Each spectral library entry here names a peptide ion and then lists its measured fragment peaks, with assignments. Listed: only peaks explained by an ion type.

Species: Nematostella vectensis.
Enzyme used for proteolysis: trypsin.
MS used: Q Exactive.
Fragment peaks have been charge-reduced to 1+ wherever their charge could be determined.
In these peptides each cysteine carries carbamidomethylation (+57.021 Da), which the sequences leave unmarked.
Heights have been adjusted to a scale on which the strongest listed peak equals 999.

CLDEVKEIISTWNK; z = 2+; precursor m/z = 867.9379
129.102 / 96 y1-H2O
130.086 / 17 y1-NH3
133.043 / 37 a1
147.113 / 44 y1
159.092 / 55 imm W
246.127 / 115 a2
261.156 / 84 y2
274.123 / 60 b2
389.147 / 68 b3
447.237 / 39 y3
518.193 / 67 b4
548.281 / 17 y4
589.265 / 14 a5
617.265 / 33 b5
635.312 / 77 y5
731.385 / 14 y12^2
748.398 / 30 y6
861.476 / 28 y7
874.399 / 36 b7
990.520 / 44 y8
1100.572 / 33 b9
1118.619 / 96 y9
1217.694 / 31 y10
1461.759 / 17 y12
1588.758 / 16 b13
1734.865 / 999 parent
Match confidence: high, 99%

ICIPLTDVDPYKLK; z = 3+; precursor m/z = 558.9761
129.102 / 458 y1-H2O
130.086 / 119 y1-NH3
133.043 / 140 imm C(cam)
136.076 / 602 imm Y
147.113 / 169 y1
246.127 / 403 a2
260.197 / 87 y2
274.122 / 652 b2
312.191 / 73 internal-PLT
387.205 / 123 b3
427.218 / 181 internal-PLTD
641.318 / 130 internal-PLTDVD
648.408 / 770 y5
763.432 / 127 y6
862.507 / 84 y7
977.532 / 93 y8
1078.577 / 335 y9
1270.702 / 163 y11-H2O
1288.714 / 999 y11
1401.799 / 165 y12
Match confidence: high, 99%

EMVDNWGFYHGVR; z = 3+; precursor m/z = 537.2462
120.081 / 363 imm F
136.076 / 235 imm Y
159.092 / 331 imm W
175.119 / 167 y1
215.102 / 77 internal-VD
230.077 / 75 internal-DN
233.095 / 269 a2
234.637 / 67 y4^2
243.079 / 91 b2-H2O
261.087 / 173 b2
273.135 / 82 internal-NW-CO
301.129 / 59 internal-NW
329.147 / 67 internal-VDN
331.208 / 277 y3
468.267 / 273 y4
631.329 / 80 y5
675.323 / 64 y11^2
778.398 / 175 y6
835.420 / 999 y7
1004.473 / 256 y8-NH3
1021.500 / 401 y8
1135.543 / 164 y9
1233.541 / 214 y10-NH3
1250.572 / 240 y10
Match confidence: high, 99%